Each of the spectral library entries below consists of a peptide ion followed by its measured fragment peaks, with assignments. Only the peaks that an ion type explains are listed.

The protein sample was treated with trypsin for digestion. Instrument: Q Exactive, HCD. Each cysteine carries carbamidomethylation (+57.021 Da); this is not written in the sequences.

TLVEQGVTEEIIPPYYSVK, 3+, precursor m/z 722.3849
129.102 / 9.4 y1-H2O
130.086 / 4.3 y1-NH3
136.076 / 10.7 imm(Y)
147.113 / 6.5 y1
183.150 / 3.9 int IP-CO
187.144 / 19.1 a2
197.127 / 3.4 b2-H2O
211.143 / 4.0 int IP
213.087 / 3.6 int TE-H2O
215.139 / 17.6 b2
229.118 / 5.8 int VE
231.097 / 5.9 int TE
233.128 / 3.3 int PY-CO
259.092 / 5.2 int EE
261.123 / 6.2 int PY
285.154 / 2.7 int QGV
333.217 / 3.0 y3
342.128 / 2.8 int TEE-H2O
357.175 / 3.6 int VEQ
358.174 / 4.7 int PPY
360.139 / 7.5 int TEE
378.700 / 4.3 y6 2+
427.226 / 30.6 y7 2+
496.272 / 5.3 y4
511.216 / 4.0 int PYYS
521.239 / 6.9 int PPYY
571.310 / 3.3 b5
608.268 / 6.7 int PPYYS
610.313 / 3.9 b6-H2O
628.328 / 5.7 b6
659.338 / 5.1 y5
707.340 / 9.0 int PPYYSV
727.398 / 8.7 b7
756.395 / 19.8 y6
810.426 / 3.2 b8-H2O
828.450 / 3.9 b8
835.433 / 7.0 y7-H2O
853.443 / 100.0 y7
957.482 / 5.2 b9
966.528 / 11.3 y8
1068.521 / 3.2 b10-H2O
1086.531 / 12.2 b10
Confidence in the match: 0.99

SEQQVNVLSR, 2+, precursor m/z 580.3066
112.087 / 5.6 imm(R-NH3)
175.119 / 42.9 y1
189.086 / 58.8 a2
199.071 / 5.4 b2-H2O
214.118 / 7.4 int VN
217.081 / 40.8 b2
245.124 / 5.4 y2-NH3
257.124 / 19.6 int QQ
262.150 / 36.2 y2
345.142 / 13.7 b3
358.206 / 4.9 y3-NH3
375.234 / 39.3 y3
463.263 / 54.3 y8-H2O 2+
473.197 / 11.9 b4
474.302 / 22.4 y4
571.322 / 8.9 y5-NH3
588.346 / 100.0 y5
687.413 / 87.0 y6
797.456 / 7.3 y7-H2O
798.440 / 13.7 y7-NH3
815.471 / 72.0 y7
926.501 / 21.7 y8-NH3
943.530 / 37.3 y8
Confidence in the match: 0.99

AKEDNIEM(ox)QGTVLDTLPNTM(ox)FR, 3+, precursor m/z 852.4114
173.127 / 4.7 int TV-CO
175.118 / 8.7 y1
200.138 / 6.0 b2
201.123 / 4.3 int TV
215.139 / 4.7 int TL
217.082 / 5.5 int DT
229.116 / 4.4 int LD
243.132 / 5.2 int IE
276.102 / 4.4 int M(ox)Q
312.154 / 9.2 b3-NH3
330.164 / 7.6 int LDT
391.185 / 20.1 y6 2+
447.723 / 4.7 y7 2+
570.262 / 5.0 y4
608.266 / 7.6 b11-H2O 2+
617.272 / 6.5 b11 2+
671.332 / 13.2 b6
684.311 / 5.7 y5
717.366 / 74.3 y6-CH4SO
781.365 / 100.0 y6
796.385 / 4.5 y14-NH3 2+
800.381 / 4.8 b7
894.445 / 6.2 y7
931.489 / 8.7 y8-CH4SO
947.413 / 4.4 b8
995.490 / 12.7 y8
1110.524 / 16.9 y9
1159.612 / 11.5 y10-CH4SO
1215.510 / 4.9 b11-H2O
1223.597 / 11.1 y10
1233.537 / 4.5 b11
1332.592 / 6.6 b12
Confidence in the match: 0.99

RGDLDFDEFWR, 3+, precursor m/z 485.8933
112.087 / 2.7 imm(R-NH3)
120.081 / 100.0 imm(F)
158.092 / 4.1 y1-NH3
159.091 / 5.1 imm(W)
175.119 / 14.6 y1
249.123 / 32.8 int EF-CO
263.102 / 4.1 int DF
277.117 / 21.3 int EF
329.156 / 12.8 b3
344.171 / 4.5 y2-NH3
361.199 / 10.1 y2
442.240 / 8.8 b4
508.265 / 10.2 y3
540.243 / 2.9 b5-NH3
557.266 / 35.1 b5
619.300 / 2.7 y4-H2O
637.308 / 11.2 y4
704.332 / 4.3 b6
752.334 / 9.4 y5
819.358 / 5.6 b7
Confidence in the match: 0.99

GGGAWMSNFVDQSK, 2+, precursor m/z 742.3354
120.081 / 21.2 imm(F)
129.102 / 23.3 y1-H2O
130.086 / 12.7 y1-NH3
147.112 / 19.0 y1
159.091 / 58.4 imm(W)
172.071 / 36.6 b3
215.113 / 30.9 a4
234.145 / 14.3 y2
243.108 / 25.9 b4
345.177 / 14.5 y3-NH3
349.150 / 11.6 int SNF
362.200 / 14.2 y3
401.193 / 23.2 a5
429.187 / 19.3 b5
477.229 / 44.5 y4
576.298 / 21.4 y5
723.370 / 18.1 y6
837.407 / 15.6 y7
924.440 / 100.0 y8
1055.478 / 46.7 y9
1241.556 / 11.7 y10
Confidence in the match: 0.99